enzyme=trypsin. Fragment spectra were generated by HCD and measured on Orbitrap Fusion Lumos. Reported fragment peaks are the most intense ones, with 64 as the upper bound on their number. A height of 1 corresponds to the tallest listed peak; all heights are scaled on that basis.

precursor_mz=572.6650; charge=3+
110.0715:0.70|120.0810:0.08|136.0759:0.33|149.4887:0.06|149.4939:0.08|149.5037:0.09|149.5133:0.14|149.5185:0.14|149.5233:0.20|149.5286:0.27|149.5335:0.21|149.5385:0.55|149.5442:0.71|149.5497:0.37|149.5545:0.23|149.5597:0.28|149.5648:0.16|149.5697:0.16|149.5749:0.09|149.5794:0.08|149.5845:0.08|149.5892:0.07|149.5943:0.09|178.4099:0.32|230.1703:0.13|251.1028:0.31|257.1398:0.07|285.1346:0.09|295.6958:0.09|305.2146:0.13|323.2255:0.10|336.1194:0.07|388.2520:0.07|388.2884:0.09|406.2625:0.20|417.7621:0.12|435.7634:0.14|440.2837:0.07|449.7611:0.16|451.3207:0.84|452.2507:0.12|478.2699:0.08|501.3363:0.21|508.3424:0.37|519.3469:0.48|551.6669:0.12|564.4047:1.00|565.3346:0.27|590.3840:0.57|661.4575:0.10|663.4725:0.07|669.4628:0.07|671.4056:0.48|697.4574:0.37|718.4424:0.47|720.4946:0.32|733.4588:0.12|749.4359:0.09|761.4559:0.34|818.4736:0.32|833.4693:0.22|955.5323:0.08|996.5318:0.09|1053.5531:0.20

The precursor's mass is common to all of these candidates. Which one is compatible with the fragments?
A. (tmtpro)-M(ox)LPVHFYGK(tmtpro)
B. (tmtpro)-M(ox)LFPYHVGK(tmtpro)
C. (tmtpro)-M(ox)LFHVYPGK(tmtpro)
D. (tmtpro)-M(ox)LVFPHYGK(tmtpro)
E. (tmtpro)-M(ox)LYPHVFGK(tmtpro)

Result: A, (tmtpro)-M(ox)LPVHFYGK(tmtpro).

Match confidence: 0.99
Peak annotations:
m/z 451.32: y1+
m/z 508.34: y2+
m/z 671.41: y3+
m/z 818.47: y4+
m/z 955.53: y5+
m/z 478.27: y5++
m/z 452.25: b1+
m/z 565.33: b2+
m/z 761.46: b4+
m/z 449.76: b5++
m/z 501.34: b2-CH4SO+
m/z 697.46: b4-CH4SO+
m/z 733.46: a4+
m/z 110.07: Imm-H
m/z 120.08: Imm-F
m/z 136.08: Imm-Y
m/z 305.21: cleaved tag